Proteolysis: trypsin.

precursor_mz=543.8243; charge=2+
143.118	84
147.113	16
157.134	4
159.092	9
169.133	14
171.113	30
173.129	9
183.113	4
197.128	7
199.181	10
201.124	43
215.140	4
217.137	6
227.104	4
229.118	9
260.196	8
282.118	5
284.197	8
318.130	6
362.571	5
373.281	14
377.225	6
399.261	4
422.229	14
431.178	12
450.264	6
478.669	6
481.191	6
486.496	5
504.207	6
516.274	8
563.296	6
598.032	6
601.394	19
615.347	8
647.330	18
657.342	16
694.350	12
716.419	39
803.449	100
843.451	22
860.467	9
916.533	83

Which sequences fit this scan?
  GILSDVELLK [99%]

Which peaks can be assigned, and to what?
143.118 [a2]; 147.113 [y1]; 171.113 [b2]; 173.129 [int(LS-CO)]; 183.113 [int(LS-H2O)]; 201.124 [int(LS)]; 229.118 [int(VE)]; 260.196 [y2]; 284.197 [b3]; 373.281 [y3]; 431.178 [int(SDVE)]; 601.394 [y5]; 716.419 [y6]; 803.449 [y7]; 916.533 [y8]

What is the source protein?
Magnesium-chelatase subunit ChlH, chloroplastic (CHLH, Q9FNB0), residues 866 to 875 (not unique: other genes encoding it, 1).

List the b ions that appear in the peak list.
b2 and b3.

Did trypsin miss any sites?
No site was missed.

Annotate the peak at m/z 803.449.
mz=803.449; ion=y7; description=the last 7 residues (SDVELLK), charge 1+